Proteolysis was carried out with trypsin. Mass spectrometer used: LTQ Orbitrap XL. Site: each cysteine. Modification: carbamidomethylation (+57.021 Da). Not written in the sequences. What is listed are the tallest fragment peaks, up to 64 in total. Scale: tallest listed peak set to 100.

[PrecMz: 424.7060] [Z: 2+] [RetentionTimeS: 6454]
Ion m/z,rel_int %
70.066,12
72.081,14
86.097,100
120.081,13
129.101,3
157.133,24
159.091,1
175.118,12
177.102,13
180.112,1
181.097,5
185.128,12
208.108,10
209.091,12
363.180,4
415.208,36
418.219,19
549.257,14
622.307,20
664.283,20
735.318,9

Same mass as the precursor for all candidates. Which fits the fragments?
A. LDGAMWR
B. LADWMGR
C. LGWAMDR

Answer: B (LADWMGR). Matched fragment ions of the b and y series: 2 for A, 6 for B and 2 for C.

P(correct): 99%
Fragment matches:
- 86.10: imm. L/I
- 157.13: a2
- 664.28: y5
- 549.26: y4
- 175.12: y1
- 185.13: b2
- 735.32: y6
- 363.18: y3
- 159.09: imm. W